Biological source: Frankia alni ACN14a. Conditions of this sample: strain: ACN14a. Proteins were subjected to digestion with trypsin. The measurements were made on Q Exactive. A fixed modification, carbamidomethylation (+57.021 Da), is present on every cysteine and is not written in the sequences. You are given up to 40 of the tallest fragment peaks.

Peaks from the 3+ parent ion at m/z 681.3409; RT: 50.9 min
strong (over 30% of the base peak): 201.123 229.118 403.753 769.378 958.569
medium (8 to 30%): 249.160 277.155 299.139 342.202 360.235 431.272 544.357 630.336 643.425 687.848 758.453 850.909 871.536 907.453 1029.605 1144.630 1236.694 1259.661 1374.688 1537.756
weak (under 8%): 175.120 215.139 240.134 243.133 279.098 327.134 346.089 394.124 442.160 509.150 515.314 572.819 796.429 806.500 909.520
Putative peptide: VEIYYDDDASLDVLAGRK, 99%
Mods: none | Elemental formula: C90H140N22O32 | Explained intensity: 86% | Cleavages seen: 14 of 17 | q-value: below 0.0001 | From protein: Ketol-acid reductoisomerase (NADP(+)) (ilvC, Q0RDI8)
Assignments:
- a2, 201.12
- internal EI-CO, 215.14
- b2, 229.12
- internal EI, 243.13
- internal IY-CO, 249.16
- internal IY, 277.16
- internal YD, 279.10
- internal YY-CO, 299.14
- internal YY, 327.13
- b3, 342.20
- internal DDD, 346.09
- y3, 360.24
- internal YDD, 394.12
- y4, 431.27
- internal YYD, 442.16
- internal YDDD, 509.15
- y5, 544.36
- y11(2+), 572.82
- y12(2+), 630.34
- y6, 643.43
- y13(2+), 687.85
- y7, 758.45
- y14(2+), 769.38
- y15(2+), 850.91
- y8, 871.54
- y16(2+), 907.45
- y9, 958.57
- y10, 1029.61
- y11, 1144.63
- y12, 1259.66
- y13, 1374.69
- y14, 1537.76